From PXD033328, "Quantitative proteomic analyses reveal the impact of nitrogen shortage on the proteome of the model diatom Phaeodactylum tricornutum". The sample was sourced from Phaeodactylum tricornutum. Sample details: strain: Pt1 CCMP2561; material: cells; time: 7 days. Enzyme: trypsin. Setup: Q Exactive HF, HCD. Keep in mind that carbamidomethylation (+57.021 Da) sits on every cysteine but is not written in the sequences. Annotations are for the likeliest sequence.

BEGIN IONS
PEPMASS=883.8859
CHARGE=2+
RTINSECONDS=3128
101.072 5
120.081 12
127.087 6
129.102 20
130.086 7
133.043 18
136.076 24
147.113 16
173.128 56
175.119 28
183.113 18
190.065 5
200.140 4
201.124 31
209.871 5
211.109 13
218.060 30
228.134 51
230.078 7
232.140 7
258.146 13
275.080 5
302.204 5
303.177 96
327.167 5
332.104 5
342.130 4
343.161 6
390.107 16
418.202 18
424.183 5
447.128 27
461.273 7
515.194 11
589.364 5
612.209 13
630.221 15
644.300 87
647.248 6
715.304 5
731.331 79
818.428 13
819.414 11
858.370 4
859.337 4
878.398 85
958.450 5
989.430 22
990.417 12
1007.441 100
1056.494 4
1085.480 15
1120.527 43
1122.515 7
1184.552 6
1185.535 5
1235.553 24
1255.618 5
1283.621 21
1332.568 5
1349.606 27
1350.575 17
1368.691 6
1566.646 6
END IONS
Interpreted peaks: imm. F (120.081), imm. C(cam) (133.043), a2 (173.128), y1 (175.119), b2-H2O (183.113), internal GC-CO (190.065), b2 (201.124), internal GC (218.060), internal ND (230.078), y2 (232.140), b3 (258.146), internal CN (275.080), y3 (303.177), internal GCN (332.104), internal PED (342.130), internal NDI (343.161), internal CND (390.107), y4 (418.202), internal GCND (447.128), b5-NH3 (515.194), b6-NH3 (630.221), y6 (644.300), b6 (647.248), y7 (731.331), y8 (878.398), y9-H2O (989.430), y9-NH3 (990.417), y9 (1007.441), y10 (1120.527), y11 (1235.553), y12-NH3 (1332.568), y12 (1349.606), y14 (1566.646)
Proposed peptide: SLGCNDIEFSPEDAGR
Posterior probability: 99%
Mods: only the fixed ones
Chemical formula: C72H111N21O29S
Calculated monoisotopic mass: 1765.7577 Da
Precursor error: -0.3 ppm
Matched intensity: 74%
Backbone bonds with an ion: 13 of 15
From protein: 2-isopropylmalate synthase (PTTT1_LOCUS46617, A0A8J9SG73)
Protein positions: 224-239
Precursor neutral mass: 1765.757 Da